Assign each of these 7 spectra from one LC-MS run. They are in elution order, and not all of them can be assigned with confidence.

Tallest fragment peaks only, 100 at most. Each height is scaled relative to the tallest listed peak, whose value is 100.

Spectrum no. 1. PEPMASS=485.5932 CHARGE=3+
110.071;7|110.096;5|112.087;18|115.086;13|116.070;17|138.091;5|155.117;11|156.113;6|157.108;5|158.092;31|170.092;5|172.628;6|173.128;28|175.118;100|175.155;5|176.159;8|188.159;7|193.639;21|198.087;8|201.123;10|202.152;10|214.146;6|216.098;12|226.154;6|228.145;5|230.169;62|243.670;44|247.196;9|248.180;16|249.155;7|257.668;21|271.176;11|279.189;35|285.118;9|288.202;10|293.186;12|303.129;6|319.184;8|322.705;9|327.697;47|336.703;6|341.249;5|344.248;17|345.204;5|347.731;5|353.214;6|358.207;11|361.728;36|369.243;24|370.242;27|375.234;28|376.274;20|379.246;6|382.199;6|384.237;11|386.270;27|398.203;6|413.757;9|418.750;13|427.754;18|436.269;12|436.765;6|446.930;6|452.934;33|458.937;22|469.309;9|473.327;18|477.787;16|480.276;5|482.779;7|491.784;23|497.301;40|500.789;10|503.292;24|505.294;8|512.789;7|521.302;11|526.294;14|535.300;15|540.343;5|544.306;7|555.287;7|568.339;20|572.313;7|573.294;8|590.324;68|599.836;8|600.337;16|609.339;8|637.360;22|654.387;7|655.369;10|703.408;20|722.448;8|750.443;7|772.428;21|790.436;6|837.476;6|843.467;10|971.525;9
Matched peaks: 175.12 y1 +R, 288.20 y2 +I, 375.23 y3 +S, 503.29 y4 +Q, 590.32 y5 +S, 703.41 y6 +L, 386.27 b1 +[TMT6plex]-R, 193.64 b1^2+, 257.67 b2^2+ +Q, 293.19 b3^2+ +A, 157.11 y1-H2O, 158.09 y1-NH3, 271.18 y2-NH3, 358.21 y3-NH3, 572.31 y5-H2O, 573.29 y5-NH3, 772.43 y7-H3PO4, 843.47 y8-H3PO4, 971.53 y9-H3PO4, 497.30 b2-NH3, 249.16 b2-NH3^2+, 568.34 b3-NH3, 654.39 b4-H3PO4, 327.70 b4-H3PO4^2+, 384.24 b5-H3PO4^2+, 427.75 b6-H3PO4^2+, 491.78 b7-H3PO4^2+, 535.30 b8-H3PO4^2+, 452.93 prec-H3PO4^3+, 173.13 internal LS-CO, 198.09 internal SQ-H2O, 201.12 internal LS, 216.10 internal SQ, 285.12 internal SQS-H2O, 303.13 internal SQS, 112.09 immonium R-NH3, 230.17 whole tag
Proposed sequence: [TMT6plex]-RQAS[Phospho]LSQSIR
P(correct): 0.99

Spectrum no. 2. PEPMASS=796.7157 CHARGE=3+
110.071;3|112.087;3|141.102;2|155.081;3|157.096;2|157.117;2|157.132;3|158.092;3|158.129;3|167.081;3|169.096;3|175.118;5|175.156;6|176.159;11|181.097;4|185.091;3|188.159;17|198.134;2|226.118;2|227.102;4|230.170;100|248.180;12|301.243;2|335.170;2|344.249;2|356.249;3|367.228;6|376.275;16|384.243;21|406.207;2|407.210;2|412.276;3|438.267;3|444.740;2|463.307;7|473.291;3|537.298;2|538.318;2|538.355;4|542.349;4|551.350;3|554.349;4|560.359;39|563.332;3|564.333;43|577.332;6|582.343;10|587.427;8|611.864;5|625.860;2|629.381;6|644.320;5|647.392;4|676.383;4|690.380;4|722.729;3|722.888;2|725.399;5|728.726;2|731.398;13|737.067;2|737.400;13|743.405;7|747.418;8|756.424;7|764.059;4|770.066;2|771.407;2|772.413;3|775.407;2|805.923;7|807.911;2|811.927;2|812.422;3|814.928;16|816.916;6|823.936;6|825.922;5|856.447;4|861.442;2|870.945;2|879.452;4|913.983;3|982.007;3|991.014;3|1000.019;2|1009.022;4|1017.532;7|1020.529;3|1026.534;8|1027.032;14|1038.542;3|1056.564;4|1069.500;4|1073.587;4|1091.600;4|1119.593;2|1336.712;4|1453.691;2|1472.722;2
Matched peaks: 376.28 y1 +K[TMT6plex], 463.31 y2 +S, 560.36 y3 +P, 647.39 y4 +S, 384.24 b2 +[TMT6plex]-PG, 542.35 y3-H2O, 629.38 y4-H2O, 1073.59 y9-H3PO4, 537.30 y9-H3PO4^2+, 722.89 y13-H3PO4^2+, 814.93 y15-H3PO4^2+, 564.33 b4-H3PO4, 1020.53 b9-H3PO4, 1119.59 b10-H3PO4, 356.25 a2, 764.06 prec-H3PO4^3+, 112.09 immonium R-NH3, 230.17 whole tag
Proposed sequence: [TMT6plex]-PGPT[Phospho]PSGTNVGS[Phospho]SGRSPSK[TMT6plex]
P(correct): 0.40
Could also be: [TMT6plex]-PGPT[Phospho]PSGTNVGSS[Phospho]GRSPSK[TMT6plex] - 0.20; [TMT6plex]-PGPT[Phospho]PSGTNVGSSGRS[Phospho]PSK[TMT6plex] - 0.20; [TMT6plex]-PGPTPS[Phospho]GTNVGS[Phospho]SGRSPSK[TMT6plex] - 0.05

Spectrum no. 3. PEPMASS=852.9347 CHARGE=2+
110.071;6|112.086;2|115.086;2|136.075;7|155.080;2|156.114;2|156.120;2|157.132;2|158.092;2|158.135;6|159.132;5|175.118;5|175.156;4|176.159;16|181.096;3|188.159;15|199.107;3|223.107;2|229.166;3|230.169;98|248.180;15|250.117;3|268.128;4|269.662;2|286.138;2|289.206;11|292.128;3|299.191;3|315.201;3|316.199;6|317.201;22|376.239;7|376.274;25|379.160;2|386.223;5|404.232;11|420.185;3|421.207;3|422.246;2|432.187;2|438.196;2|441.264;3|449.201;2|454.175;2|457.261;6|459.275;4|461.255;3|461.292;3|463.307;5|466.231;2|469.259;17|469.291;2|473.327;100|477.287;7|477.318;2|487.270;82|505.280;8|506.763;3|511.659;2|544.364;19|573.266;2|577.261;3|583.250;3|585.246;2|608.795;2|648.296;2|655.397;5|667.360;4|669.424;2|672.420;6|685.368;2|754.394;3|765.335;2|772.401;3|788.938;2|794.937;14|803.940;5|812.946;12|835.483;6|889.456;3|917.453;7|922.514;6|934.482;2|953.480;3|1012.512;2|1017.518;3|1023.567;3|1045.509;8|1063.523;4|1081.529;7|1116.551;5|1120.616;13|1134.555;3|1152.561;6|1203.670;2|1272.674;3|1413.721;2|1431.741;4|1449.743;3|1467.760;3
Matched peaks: 376.27 y1 +K[TMT6plex], 473.33 y2 +P, 544.36 y3 +A, 672.42 y4 +Q, 835.48 y5 +Y, 922.51 y6 +S, 1023.57 y7 +T, 1120.62 y8 +P, 317.20 b1 +[TMT6plex]-S, 404.23 b2 +S, 585.25 b3 +T[Phospho], 655.40 y4-NH3, 386.22 b2-H2O, 487.27 b3-H3PO4, 685.37 b5-H3PO4, 765.34 b5-H2O, 772.40 b6-H3PO4, 1063.52 b8-H3PO4, 1134.56 b9-H3PO4, 289.21 a1, 376.24 a2, 803.94 prec-H3PO4^2+, 181.10 internal PT-H2O, 199.11 internal PT, 268.13 internal PTS-H2O, 286.14 internal PTS, 292.13 internal YQ, 379.16 internal SYQ, 449.20 internal PTSY, 577.26 internal PTSYQ, 648.30 internal PTSYQA, 136.08 immonium Y, 230.17 whole tag
Proposed sequence: [TMT6plex]-SST[Phospho]PTSYQAPK[TMT6plex]
P(correct): 0.98

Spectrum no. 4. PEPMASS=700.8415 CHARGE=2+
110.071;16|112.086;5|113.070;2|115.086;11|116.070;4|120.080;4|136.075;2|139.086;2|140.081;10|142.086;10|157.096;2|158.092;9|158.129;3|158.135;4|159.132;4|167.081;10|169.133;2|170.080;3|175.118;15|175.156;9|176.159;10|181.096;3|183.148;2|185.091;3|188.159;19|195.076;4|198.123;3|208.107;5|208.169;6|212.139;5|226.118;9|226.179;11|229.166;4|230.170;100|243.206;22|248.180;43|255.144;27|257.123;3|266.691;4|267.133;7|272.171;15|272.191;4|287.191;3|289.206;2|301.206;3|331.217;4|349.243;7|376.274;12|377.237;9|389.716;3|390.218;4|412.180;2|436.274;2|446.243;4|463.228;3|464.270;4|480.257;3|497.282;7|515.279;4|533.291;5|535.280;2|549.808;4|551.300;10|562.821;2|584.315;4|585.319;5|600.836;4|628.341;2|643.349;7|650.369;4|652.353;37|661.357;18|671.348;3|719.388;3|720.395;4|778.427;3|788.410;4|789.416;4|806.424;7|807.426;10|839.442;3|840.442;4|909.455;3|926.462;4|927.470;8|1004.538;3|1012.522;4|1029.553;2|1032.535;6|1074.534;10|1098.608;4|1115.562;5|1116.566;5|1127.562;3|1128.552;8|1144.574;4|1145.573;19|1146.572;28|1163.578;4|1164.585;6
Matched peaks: 175.12 y1 +R, 272.17 y2 +P, 497.28 y4 +PQ, 584.32 y5 +S, 377.24 b1 +[TMT6plex]-F, 464.27 b2 +S, 551.30 b3 +S, 650.37 b4 +V, 158.09 y1-NH3, 255.14 y2-NH3, 480.26 y4-NH3, 839.44 y8-H3PO4, 926.46 y9-H3PO4, 533.29 b3-H2O, 719.39 b5-H3PO4, 806.42 b6-H3PO4, 349.24 a1, 436.27 a2, 112.09 immonium R-NH3, 120.08 immonium F, 230.17 whole tag
Proposed sequence: [TMT6plex]-FSSVS[Phospho]SPQPR
P(correct): 0.85
Could also be: [TMT6plex]-FSSVSS[Phospho]PQPR - 0.10; [TMT6plex]-FSS[Phospho]VSSPQPR - 0.05

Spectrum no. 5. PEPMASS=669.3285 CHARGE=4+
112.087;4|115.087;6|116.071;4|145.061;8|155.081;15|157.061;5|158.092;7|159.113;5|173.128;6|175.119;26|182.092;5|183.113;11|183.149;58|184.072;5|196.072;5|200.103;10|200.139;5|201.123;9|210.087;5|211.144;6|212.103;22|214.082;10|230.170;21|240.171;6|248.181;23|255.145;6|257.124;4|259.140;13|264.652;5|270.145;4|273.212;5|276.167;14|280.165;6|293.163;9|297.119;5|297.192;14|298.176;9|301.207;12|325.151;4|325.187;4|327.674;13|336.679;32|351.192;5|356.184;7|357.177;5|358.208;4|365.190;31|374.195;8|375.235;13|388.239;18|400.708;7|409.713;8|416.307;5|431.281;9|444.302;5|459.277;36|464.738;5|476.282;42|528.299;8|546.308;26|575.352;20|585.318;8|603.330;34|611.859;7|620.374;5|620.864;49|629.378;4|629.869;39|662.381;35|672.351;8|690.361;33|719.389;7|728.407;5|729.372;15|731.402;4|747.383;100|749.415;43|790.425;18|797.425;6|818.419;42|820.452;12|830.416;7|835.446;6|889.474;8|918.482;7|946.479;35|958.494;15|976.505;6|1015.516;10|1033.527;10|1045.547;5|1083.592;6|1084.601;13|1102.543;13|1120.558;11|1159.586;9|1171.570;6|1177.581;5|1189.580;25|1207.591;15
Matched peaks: 175.12 y1 +R, 276.17 y2 +T, 375.24 y3 +V, 476.28 y4 +T, 575.35 y5 +V, 662.38 y6 +S, 749.42 y7 +S, 820.45 y8 +A, 301.21 b1 +[TMT6plex]-A, 388.24 b2 +S, 459.28 b3 +A, 546.31 b4 +S, 603.33 b5 +G, 690.36 b6 +S, 747.38 b7 +G, 818.42 b8 +A, 946.48 b9 +Q, 1045.55 b10 +V, 1159.59 b12 +GG, 158.09 y1-NH3, 259.14 y2-NH3, 358.21 y3-NH3, 731.40 y7-H2O, 889.47 y9-H3PO4, 976.51 y10-H3PO4, 1033.53 y11-H3PO4, 1120.56 y12-H3PO4, 1207.59 y13-H3PO4, 528.30 b4-H2O, 585.32 b5-H2O, 672.35 b6-H2O, 729.37 b7-H2O, 273.21 a1, 431.28 a3, 719.39 a7, 790.43 a8, 918.48 a9, 145.06 internal SG, 155.08 internal GP, 173.13 internal IS-CO, 183.11 internal IS-H2O, 183.15 internal PI-CO, 200.10 internal AQ, 201.12 internal IS, 211.14 internal PI, 212.10 internal GGP, 257.12 internal GAQ, 280.17 internal PIS-H2O, 298.18 internal PIS, 325.19 internal GGPI, 112.09 immonium R-NH3, 230.17 whole tag
Proposed sequence: [TMT6plex]-ASASGSGAQVGGPISSGSS[Phospho]ASSVTVTR
P(correct): 0.80
Could also be: [TMT6plex]-ASASGSGAQVGGPISSGS[Phospho]SASSVTVTR - 0.15

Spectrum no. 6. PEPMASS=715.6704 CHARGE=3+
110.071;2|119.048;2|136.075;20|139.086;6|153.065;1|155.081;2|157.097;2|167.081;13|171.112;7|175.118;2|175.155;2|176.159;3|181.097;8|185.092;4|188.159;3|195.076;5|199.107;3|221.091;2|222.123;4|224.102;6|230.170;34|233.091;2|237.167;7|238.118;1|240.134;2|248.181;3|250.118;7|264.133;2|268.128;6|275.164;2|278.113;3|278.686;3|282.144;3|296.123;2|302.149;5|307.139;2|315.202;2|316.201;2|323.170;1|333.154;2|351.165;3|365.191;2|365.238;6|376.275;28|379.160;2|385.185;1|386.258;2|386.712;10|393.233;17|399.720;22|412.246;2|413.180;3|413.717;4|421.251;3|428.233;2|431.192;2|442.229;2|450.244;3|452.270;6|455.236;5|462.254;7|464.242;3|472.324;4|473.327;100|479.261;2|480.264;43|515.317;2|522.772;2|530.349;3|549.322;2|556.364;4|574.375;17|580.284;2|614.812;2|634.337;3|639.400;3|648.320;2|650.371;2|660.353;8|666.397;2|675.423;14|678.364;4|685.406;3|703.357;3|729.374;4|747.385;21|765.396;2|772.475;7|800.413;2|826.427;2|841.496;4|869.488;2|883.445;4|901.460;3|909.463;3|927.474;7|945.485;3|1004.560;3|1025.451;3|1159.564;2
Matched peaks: 376.28 y1 +K[TMT6plex], 473.33 y2 +P, 237.17 y2^2+, 574.38 y3 +T, 675.42 y4 +T, 772.48 y5 +P, 393.23 b1 +[TMT6plex]-Y, 480.26 b2 +S, 678.36 b4 +PT, 556.36 y3-H2O, 278.69 y3-H2O^2+, 841.50 y6-H3PO4, 421.25 y6-H3PO4^2+, 1004.56 y7-H3PO4, 462.25 b2-H2O, 660.35 b4-H2O, 747.39 b5-H3PO4, 945.49 b7-H3PO4, 1025.45 b7-H2O, 365.24 a1, 452.27 a2, 549.32 a3, 650.37 a4, 157.10 internal SP-CO, 167.08 internal SP-H2O, 171.11 internal PT-CO, 181.10 internal PT-H2O, 185.09 internal SP, 199.11 internal PT, 136.08 immonium Y, 230.17 whole tag
Proposed sequence: [TMT6plex]-YSPTS[Phospho]PTYS[Phospho]PTTPK[TMT6plex]
P(correct): 0.70
Could also be: [TMT6plex]-YSPTSPT[Phospho]YS[Phospho]PTTPK[TMT6plex] - 0.30

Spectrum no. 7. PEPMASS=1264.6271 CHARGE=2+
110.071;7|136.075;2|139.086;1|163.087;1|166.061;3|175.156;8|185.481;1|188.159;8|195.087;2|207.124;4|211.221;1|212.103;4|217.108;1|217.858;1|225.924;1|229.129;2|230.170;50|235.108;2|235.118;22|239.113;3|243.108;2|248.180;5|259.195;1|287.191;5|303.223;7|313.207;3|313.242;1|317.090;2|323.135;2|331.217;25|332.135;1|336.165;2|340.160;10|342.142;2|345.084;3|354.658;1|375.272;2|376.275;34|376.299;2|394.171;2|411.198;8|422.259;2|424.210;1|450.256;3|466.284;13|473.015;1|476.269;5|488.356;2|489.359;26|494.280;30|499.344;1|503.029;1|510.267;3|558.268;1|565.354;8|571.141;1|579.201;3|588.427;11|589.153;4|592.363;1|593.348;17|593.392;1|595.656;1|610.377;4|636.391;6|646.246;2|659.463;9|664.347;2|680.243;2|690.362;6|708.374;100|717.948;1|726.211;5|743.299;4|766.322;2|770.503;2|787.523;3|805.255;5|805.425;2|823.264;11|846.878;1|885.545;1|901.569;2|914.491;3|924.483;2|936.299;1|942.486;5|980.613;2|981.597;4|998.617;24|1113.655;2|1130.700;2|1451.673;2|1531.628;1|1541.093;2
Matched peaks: 376.28 y1 +K[TMT6plex], 489.36 y2 +L, 588.43 y3 +V, 659.46 y4 +A, 787.52 y5 +Q, 901.57 y6 +N, 998.62 y7 +P, 331.22 b1 +[TMT6plex]-T, 494.28 b2 +Y, 593.35 b3 +V, 708.37 b4 +D, 805.43 b5 +P, 942.49 b6 +H, 770.50 y5-NH3, 981.60 y7-NH3, 476.27 b2-H2O, 690.36 b4-H2O, 924.48 b6-H2O, 303.22 a1, 466.28 a2, 565.35 a3, 914.49 a6, 207.12 internal PH-CO, 212.10 internal PN, 235.12 internal PH, 243.11 internal NQ, 317.09 internal T[Phospho]Y-CO, 340.16 internal PNQ, 345.08 internal T[Phospho]Y, 411.20 internal PNQA, 510.27 internal PNQAV, 589.15 internal T[Phospho]YED, 823.26 internal PHT[Phospho]YED, 110.07 immonium H, 136.08 immonium Y, 230.17 whole tag
Proposed sequence: [TMT6plex]-TYVDPHT[Phospho]YEDPNQAVLK[TMT6plex]
P(correct): 0.50
Could also be: [TMT6plex]-TYVDPHTY[Phospho]EDPNQAVLK[TMT6plex] - 0.45

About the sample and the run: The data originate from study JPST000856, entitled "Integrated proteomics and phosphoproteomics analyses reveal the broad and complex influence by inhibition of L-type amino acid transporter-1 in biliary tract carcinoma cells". The sample material stems from Homo sapiens. The sample: strain: KKU-213; material: biliary tract cancer cells; extract: IMAC phosphopeptide enrichment. The protease used was trypsin. Acquired on Q Exactive.